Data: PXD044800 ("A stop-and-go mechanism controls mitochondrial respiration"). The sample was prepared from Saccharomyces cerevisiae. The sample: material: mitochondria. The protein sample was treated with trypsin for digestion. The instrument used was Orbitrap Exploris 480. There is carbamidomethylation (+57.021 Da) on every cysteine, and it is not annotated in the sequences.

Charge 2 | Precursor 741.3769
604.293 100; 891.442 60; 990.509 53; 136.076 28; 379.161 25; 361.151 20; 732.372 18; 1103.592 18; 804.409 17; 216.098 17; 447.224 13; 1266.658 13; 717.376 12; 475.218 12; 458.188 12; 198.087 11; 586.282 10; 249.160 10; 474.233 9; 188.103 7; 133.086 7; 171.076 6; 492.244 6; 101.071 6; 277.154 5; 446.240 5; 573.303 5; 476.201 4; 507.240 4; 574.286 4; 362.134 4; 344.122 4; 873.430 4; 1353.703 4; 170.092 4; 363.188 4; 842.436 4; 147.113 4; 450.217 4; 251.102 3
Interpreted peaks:
- a1, 101.071
- immonium Y, 136.076
- y1, 147.113
- a2, 188.103
- b2-H2O, 198.087
- b2, 216.098
- int YI-CO, 249.160
- int SY, 251.102
- int YI, 277.154
- b3-H2O, 361.151
- b3-NH3, 362.134
- y3, 363.188
- b3, 379.161
- y4, 450.217
- int PGSTD, 458.188
- b4-H2O, 474.233
- b4-NH3, 475.218
- b4, 492.244
- y5, 507.240
- b5-H2O, 573.303
- b5-NH3, 574.286
- y6-H2O, 586.282
- y6, 604.293
- y7, 717.376
- precursor-H2O^2+, 732.372
- y8, 804.409
- y9-H2O, 873.430
- y9, 891.442
- y10, 990.509
- y11, 1103.592
- y12, 1266.658
Call: QSYIVSSLPGSTDK - very strong
Modifications: none | Calculated monoisotopic mass: 1480.7409 Da | Precursor error: -1.1 ppm | Share of listed intensity explained: 91% | Bond coverage: 11 of 13 | Source protein: Cytochrome b-c1 complex subunit 1, mitochondrial (COR1, P07256) | Position in protein: 102-115 | Organism: Saccharomyces cerevisiae | Residues whose order the peaks leave open: Q1-S2, T12-D13